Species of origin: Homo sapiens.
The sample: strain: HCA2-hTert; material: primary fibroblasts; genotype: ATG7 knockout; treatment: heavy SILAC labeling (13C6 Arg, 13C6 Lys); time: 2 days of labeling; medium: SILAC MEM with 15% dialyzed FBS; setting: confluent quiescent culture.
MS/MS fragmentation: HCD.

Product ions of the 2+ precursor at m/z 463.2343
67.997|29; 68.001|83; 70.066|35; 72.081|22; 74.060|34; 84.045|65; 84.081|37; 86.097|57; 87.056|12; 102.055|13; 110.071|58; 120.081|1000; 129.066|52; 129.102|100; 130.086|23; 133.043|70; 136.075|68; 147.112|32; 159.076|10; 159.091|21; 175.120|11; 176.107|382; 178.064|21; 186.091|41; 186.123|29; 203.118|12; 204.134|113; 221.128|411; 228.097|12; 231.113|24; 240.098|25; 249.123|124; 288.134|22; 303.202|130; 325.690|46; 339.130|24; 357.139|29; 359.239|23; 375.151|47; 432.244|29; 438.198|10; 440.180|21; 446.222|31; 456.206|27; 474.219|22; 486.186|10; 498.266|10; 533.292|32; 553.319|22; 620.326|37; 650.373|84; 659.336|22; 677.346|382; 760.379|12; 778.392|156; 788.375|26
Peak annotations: immonium V (72.08), immonium T (74.06), immonium K-NH3 (84.08), immonium F (120.08), y1-H2O (129.10), y1-NH3 (130.09), y1 (147.11), TG internal (159.08), y2-H2O (186.12), y2 (204.13), a2 (221.13), b2-H2O (231.11), b2 (249.12), b3-H2O (288.13), y3 (303.20), GSTQ(deam) internal (375.15), y4 (432.24), y5 (533.29), y6 (620.33), y7-H2O (659.34), y7 (677.35), y8-H2O (760.38), y8 (778.39)
Peptide: FTGSTQ(deam)VGK (99%)
PTMs: deamidation on Q6 | Explained intensity: 66% | Cleavages seen: 8 of 8 | Protein: Alpha-aminoadipic semialdehyde dehydrogenase (ALDH7A1, P49419) | Residues: 272-280 | Organism: Homo sapiens | Measured neutral mass: 924.454 Da | Order taken from the database: none